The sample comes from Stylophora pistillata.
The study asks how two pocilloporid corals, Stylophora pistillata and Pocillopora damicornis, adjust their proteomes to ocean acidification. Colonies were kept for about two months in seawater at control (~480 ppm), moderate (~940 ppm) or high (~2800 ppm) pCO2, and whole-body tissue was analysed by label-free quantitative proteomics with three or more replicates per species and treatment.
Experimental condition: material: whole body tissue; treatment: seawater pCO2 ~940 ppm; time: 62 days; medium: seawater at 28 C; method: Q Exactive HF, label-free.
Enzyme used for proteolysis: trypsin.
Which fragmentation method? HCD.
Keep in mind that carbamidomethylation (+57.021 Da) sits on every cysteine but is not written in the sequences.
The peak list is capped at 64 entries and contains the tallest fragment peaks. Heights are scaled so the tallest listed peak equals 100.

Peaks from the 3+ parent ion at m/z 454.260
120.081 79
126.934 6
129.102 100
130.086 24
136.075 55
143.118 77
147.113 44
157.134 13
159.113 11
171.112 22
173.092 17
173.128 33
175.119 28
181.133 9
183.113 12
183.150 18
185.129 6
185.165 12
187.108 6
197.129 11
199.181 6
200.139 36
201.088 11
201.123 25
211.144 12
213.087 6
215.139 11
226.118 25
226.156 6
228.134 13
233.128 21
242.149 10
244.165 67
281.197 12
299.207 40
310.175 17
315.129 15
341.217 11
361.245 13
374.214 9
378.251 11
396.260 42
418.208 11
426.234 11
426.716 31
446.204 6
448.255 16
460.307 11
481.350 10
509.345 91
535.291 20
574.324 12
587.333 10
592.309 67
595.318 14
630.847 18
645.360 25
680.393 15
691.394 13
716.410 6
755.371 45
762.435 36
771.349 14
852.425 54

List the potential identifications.
KAVPLPYGPQYK (very high)

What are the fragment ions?
- 129.102: y1-H2O
- 130.086: y1-NH3
- 136.075: immonium Y
- 143.118: int AV-CO
- 147.113: y1
- 171.112: int AV
- 183.113: b2-NH3
- 183.150: int PL-CO
- 197.129: int VP
- 200.139: b2
- 211.144: int PL
- 226.118: int PQ
- 281.197: b3-H2O
- 299.207: b3
- 310.175: y2
- 378.251: b4-H2O
- 396.260: b4
- 426.716: y7++
- 446.204: int YGPQ
- 448.255: parent-H2O+++
- 481.350: a5
- 509.345: b5
- 535.291: y4
- 592.309: y5
- 755.371: y6
- 852.425: y7

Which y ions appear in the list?
y1, y2, y4, y5, y6 and y7.

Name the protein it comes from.
Insoluble matrix shell protein 1 (AWC38_SpisGene15329, A0A2B4RUG7), residues 266 to 277.

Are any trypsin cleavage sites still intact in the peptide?
Yes, 1; the enzyme did not cut after K1.